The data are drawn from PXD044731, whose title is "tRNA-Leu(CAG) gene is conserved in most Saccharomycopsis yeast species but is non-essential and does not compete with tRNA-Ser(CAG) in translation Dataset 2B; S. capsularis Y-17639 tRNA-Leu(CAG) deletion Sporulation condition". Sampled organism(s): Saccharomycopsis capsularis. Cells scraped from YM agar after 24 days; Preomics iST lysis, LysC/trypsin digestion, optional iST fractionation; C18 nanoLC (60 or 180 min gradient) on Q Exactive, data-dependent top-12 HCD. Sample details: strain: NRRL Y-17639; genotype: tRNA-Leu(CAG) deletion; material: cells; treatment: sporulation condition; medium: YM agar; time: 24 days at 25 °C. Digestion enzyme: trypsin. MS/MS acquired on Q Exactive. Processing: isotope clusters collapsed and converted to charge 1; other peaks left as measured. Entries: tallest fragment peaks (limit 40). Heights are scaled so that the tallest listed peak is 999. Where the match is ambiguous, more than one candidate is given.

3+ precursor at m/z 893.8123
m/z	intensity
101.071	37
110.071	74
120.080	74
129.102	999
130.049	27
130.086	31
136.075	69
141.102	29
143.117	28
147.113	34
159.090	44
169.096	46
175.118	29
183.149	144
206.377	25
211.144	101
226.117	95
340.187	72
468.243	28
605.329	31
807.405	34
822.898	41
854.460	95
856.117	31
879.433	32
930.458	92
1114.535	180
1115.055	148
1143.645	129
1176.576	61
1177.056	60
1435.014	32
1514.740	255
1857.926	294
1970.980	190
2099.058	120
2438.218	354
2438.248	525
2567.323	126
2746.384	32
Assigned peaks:
y(1) +R 175.118
y(7) 854.460
y(12) 1514.740
y(15) +TLE 1857.926
y(16) +L 1970.980
y(17) +Q 2099.058
y(18)^2 +E 1114.535
y(20) +PL 2438.248
y(21)^3 +K 856.117
int(PLE) 340.187
int(PLEQ) 468.243
Imm-Q 101.071
Imm-H 110.071
Imm-Y 136.075
Assignment: IKPLEQLTLEPYERDHC[+57.0215]IVIGR
Confidence: 0.90
Elemental formula: C119H195N33O35S
Theoretical neutral mass: 2678.4214 Da
Mass error: -2.4 ppm
Explained intensity: 41%
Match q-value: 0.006
Protein match: rRNA 2'-O-methyltransferase fibrillarin (DASC09_015990, A0AAV5QIP0)
Order not fixed by the main ion series: P3-L4, T8-E10, P11-D15, H16-G21